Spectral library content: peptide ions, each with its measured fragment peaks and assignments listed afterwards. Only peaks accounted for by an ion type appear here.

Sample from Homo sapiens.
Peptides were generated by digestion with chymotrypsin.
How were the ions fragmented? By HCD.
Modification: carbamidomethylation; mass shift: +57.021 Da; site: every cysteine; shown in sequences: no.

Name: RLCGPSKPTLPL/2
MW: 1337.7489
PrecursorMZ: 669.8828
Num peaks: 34
133.043 2 imm. C(cam)
171.113 4 PT-CO internal
181.098 6 PT-H2O internal
199.108 7 PT internal
211.145 2 y2-H2O+
229.155 100 y2+
270.193 4 b2+
294.182 8 PTL-H2O internal
312.193 6 PTL internal
342.240 8 y3+
430.225 7 b3+
440.289 3 KPTL internal
448.744 3 b8++
487.247 6 b4+
490.263 5 b9-H2O++
499.268 3 b9++
540.341 8 y5+
546.805 29 b10-H2O++
555.810 33 b10++
595.332 4 b11-H2O++
604.337 5 b11++
624.375 3 PSKPTL internal
660.879 5 prec-H2O++
781.416 3 b7-H2O+
782.403 2 b7-NH3+
799.427 35 b7+
896.480 3 b8+
969.534 2 a9+
979.518 6 b9-H2O+
997.529 6 b9+
1082.617 26 a10+
1092.603 2 b10-H2O+
1093.591 3 b10-NH3+
1110.613 70 b10+
Confidence in the match: 99%

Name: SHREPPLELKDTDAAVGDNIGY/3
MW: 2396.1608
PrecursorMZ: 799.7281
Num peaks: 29
182.082 16 y1+
225.099 6 b2+
239.103 20 y2+
287.099 13 GDN internal
352.188 4 y3+
381.200 5 b3+
386.168 7 VGDN internal
400.184 8 GDNI internal
510.244 19 b4+
651.846 6 b11++
759.883 9 b13++
794.056 12 prec-NH3+++
795.402 17 b14++
817.431 10 b7+
821.915 9 b15-H2O++
830.921 73 b15++
871.450 7 b16-H2O++
880.455 61 b16++
908.966 10 b17++
946.477 20 b8+
966.479 36 b18++
1014.495 9 b19-H2O++
1014.993 16 b19-NH3++
1023.501 100 b19++
1059.561 17 b9+
1080.043 16 b20++
1100.044 5 b21-NH3++
1108.556 10 b21++
1302.683 4 b11+
Confidence in the match: 99%

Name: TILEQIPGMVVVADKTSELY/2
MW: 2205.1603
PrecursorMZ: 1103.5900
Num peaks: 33
182.082 3 y1+
187.144 6 a2+
197.129 2 b2-H2O+
215.139 11 b2+
242.150 3 QI internal
243.134 7 LE internal
258.109 5 EQ internal
310.213 4 b3-H2O+
328.224 8 b3+
371.193 20 LEQ internal
385.191 3 PGMV internal
439.257 8 b4-H2O+
457.267 7 b4+
484.260 4 PGMVV internal
484.279 5 ILEQ internal
567.315 16 b5-H2O+
583.329 6 PGMVVV internal
585.326 21 b5+
670.415 5 a6+
680.399 12 b6-H2O+
698.410 18 b6+
740.385 5 y6+
754.889 3 y14++
855.412 8 y7+
926.449 10 y8+
983.524 3 b9+
1025.518 9 y9+
1124.585 8 y10+
1223.654 5 y11+
1411.724 4 y13+
1490.759 7 y14-H2O+
1508.769 100 y14+
1621.853 6 y15+
Confidence in the match: 99%

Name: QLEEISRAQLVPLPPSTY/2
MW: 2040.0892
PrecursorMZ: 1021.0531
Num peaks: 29
211.144 2 PL internal
282.145 3 PPS internal
283.130 1 y2+
383.194 2 PPST internal
467.215 4 y4+
528.279 1 b9++
546.258 3 y5-H2O+
564.268 100 y5+
584.822 2 b10++
593.331 1 PLPPST internal
634.355 1 b11++
682.882 1 b12++
774.405 16 y7+
856.455 1 b7+
873.474 5 y8+
927.492 1 b8+
1055.551 2 b9+
1140.640 3 a10+
1151.613 2 b10-NH3+
1168.635 8 b10+
1239.708 9 a11+
1249.693 4 b11-H2O+
1250.684 6 b11-NH3+
1267.703 38 b11+
1428.787 2 y13+
1449.845 12 a13+
1459.829 5 b13-H2O+
1460.823 7 b13-NH3+
1477.840 40 b13+
Confidence in the match: 99%